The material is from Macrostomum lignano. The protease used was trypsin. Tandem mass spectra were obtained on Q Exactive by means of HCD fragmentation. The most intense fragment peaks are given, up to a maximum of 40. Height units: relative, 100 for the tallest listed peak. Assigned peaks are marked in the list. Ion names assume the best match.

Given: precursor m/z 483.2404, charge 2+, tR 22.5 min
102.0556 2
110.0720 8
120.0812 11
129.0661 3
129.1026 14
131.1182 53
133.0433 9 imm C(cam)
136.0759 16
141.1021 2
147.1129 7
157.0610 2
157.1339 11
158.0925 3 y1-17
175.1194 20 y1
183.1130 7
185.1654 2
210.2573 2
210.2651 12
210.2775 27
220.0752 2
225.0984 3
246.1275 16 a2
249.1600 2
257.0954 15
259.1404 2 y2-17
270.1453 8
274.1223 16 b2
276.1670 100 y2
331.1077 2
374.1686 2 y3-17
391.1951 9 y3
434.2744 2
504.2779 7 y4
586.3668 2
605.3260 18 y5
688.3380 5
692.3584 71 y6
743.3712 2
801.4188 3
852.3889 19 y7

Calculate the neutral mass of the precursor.
Computed: 964.466 Da. Method: (m/z − 1.00728) × 2.

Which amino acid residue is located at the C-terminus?
Arginine, i.e. R.

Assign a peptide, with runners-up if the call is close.
* LC[Carbamidomethyl]STIDTR	confident

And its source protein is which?
acyl-CoA oxidase (A0A1I8IR74), residues 872 to 879; it is shared, with other genes numbering 2.